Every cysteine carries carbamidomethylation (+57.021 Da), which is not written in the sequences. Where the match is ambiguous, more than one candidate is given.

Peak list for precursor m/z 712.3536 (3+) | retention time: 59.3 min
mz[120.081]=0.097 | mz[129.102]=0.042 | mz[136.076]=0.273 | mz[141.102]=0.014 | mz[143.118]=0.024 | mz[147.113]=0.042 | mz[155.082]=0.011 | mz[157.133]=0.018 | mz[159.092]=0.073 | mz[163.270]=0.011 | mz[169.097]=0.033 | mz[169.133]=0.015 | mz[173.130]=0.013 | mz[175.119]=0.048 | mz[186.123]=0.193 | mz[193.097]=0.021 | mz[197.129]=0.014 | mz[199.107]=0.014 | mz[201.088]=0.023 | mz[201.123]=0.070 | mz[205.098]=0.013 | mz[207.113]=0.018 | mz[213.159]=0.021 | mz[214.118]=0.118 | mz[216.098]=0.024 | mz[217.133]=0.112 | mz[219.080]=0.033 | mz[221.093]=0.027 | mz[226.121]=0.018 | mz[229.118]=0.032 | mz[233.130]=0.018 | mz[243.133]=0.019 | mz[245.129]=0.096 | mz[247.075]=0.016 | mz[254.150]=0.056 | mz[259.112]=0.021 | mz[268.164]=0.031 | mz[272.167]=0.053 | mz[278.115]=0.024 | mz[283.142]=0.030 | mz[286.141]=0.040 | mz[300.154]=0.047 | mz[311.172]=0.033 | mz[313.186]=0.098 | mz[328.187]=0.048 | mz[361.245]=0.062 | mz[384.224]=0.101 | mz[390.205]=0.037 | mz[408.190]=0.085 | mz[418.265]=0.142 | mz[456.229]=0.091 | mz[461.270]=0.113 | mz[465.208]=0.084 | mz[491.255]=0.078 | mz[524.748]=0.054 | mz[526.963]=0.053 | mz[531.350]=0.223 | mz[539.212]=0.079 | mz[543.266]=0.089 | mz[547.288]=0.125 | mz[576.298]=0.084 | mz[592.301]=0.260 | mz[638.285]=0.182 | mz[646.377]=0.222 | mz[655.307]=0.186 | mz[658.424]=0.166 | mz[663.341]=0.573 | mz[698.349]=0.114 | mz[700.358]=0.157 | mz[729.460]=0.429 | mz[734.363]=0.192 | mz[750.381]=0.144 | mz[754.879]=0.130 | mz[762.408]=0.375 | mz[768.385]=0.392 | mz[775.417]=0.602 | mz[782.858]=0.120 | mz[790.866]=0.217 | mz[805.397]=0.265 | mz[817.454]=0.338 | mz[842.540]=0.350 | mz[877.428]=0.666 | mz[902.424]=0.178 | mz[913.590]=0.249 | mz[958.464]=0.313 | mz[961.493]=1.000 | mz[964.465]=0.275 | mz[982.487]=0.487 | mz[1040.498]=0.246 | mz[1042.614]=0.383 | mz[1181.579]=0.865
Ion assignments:
136.076,immonium Y
175.119,y1
216.098,SGA internal
226.121,b2
286.141,ADV internal
328.187,DVL internal
390.205,y3
491.255,y4
539.212,b6-NH3
592.301,y5
638.285,b7-NH3
655.307,b7
663.341,y6
750.381,b8-H2O
762.408,y7
768.385,b8
877.428,y8
964.465,b10-H2O
982.487,b10
1040.498,y9
Candidates, best first:
* QPSGADVLVDLYDVATTSQR, probability 0.90
Mods: none | Monoisotopic mass: 2134.0542 Da | Intensity explained: 32% | Bonds covered: 12 of 19 | Protein: PUM-HD domain-containing protein (PPAR00522_LOCUS12425, A0A7S0V379) | Protein positions: 154-173 | Neutral mass: 2134.039 Da | Stretches of unproven order: Q1-P2, S3-V7, V9-D10, S18-Q19

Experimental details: Organism of origin: Polytomella sp. SAG 198.80. The sample: strain: SAG 198.80; material: cells; medium: HBP medium with butyrate (1 gC/L); time: exponential growth phase. Protein digestion was performed with trypsin. Spectra were acquired on Q Exactive HF.